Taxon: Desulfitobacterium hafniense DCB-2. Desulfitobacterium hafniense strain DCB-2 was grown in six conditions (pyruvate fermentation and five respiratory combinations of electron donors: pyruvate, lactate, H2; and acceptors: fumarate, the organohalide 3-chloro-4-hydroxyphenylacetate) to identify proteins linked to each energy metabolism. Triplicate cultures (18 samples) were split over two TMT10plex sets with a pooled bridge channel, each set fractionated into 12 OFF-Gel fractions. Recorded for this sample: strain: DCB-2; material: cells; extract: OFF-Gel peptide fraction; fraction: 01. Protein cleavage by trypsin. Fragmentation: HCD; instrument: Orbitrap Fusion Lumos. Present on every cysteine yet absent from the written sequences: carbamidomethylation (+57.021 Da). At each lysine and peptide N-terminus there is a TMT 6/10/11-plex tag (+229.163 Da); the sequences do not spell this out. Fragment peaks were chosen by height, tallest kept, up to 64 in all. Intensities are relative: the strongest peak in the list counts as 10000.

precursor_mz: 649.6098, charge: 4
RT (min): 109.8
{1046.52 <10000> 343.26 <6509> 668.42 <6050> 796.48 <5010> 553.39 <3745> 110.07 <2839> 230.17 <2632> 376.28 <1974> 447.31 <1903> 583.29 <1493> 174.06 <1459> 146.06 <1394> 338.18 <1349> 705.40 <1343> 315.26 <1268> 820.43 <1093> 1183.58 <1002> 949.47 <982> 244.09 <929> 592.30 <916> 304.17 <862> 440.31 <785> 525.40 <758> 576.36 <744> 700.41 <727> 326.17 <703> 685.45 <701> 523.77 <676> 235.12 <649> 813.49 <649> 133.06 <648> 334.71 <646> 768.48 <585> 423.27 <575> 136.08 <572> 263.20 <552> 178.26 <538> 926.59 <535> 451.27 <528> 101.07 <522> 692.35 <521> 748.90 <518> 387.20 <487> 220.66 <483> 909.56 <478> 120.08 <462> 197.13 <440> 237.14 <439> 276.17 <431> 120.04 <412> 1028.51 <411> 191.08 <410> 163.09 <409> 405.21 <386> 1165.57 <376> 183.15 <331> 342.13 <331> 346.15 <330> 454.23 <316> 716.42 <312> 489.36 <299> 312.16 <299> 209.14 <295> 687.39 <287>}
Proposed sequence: LPIDQLW(+3.99)ITVHPEDEEAK (90%)
Mods: oxidation to kynurenine on W7 | Calculated mass: 2594.3998 Da | Precursor error: +4.0 ppm | Matched intensity: 83% | Cleavages seen: 16 of 17 | Organism: Desulfitobacterium hafniense | Residues the ladder does not order: T9-V10
Fragment assignments:
376.28: y1
447.31: y2
576.36: y3
705.40: y4
820.43: y5
949.47: y6
1046.52: y7
523.77: y7 2+
1183.58: y8
592.30: y8 2+
692.35: y10 2+
748.90: y11 2+
343.26: b1
440.31: b2
553.39: b3
668.42: b4
796.48: b5
909.56: b6
687.39: y4-H2O
1028.51: y7-H2O
1165.57: y8-H2O
583.29: y8-H2O 2+
315.26: a1
525.40: a3
768.48: a5
209.14: internal-VH-CO
235.12: internal-HP
237.14: internal-VH
244.09: internal-DQ
276.17: internal-LW(+3.99)-CO
304.17: internal-LW(+3.99)
326.17: internal-PID
338.18: internal-TVH
342.13: internal-PED
387.20: internal-W(+3.99)IT-H2O
405.21: internal-W(+3.99)IT
451.27: internal-ITVH
454.23: internal-PIDQ
101.07: imm Q
110.07: imm H
230.17: intact tag